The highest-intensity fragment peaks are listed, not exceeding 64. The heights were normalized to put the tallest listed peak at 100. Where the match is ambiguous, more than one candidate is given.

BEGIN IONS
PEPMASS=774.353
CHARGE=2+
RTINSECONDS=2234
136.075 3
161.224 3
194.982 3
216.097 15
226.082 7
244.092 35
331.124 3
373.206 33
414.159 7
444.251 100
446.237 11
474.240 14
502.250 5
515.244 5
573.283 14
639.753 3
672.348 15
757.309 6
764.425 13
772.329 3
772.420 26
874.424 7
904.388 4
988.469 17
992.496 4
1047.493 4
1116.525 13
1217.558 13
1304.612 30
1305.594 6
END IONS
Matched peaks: 373.206 [y3 +PEK], 502.250 [y4 +E], 573.283 [y5 +A], 672.348 [y6 +V], 874.424 [y8 +CV], 988.469 [y9 +N], 1116.525 [y10 +Q], 1217.558 [y11 +T], 1304.612 [y12 +S], 244.092 [b2 +NE], 331.124 [b3 +S], 226.082 [b2-H2O], 414.159 [b4-H2O], 216.097 [a2]
Candidate sequences:
  NESTQNCVVAEPEK	0.99
PTMs: none
Elemental formula: C62H102N18O26S
Calculated mass: 1546.6933 Da
Explained intensity: 51%
Cleavages seen: 9 of 13
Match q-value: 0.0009
From protein: Alpha-S1-casein (CSN1S1, P47710)
Neutral mass: 1546.691 Da
Residues the ladder does not order: N1-E2, C7-V8, P12-K14

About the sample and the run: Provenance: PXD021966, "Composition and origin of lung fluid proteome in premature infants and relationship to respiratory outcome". Organism: Homo sapiens. Sample conditions: material: tracheal aspirate; clinical group: intubated premature infant with lung injury. Proteins were digested with trypsin. MS instrument: Q Exactive | fragmentation: HCD.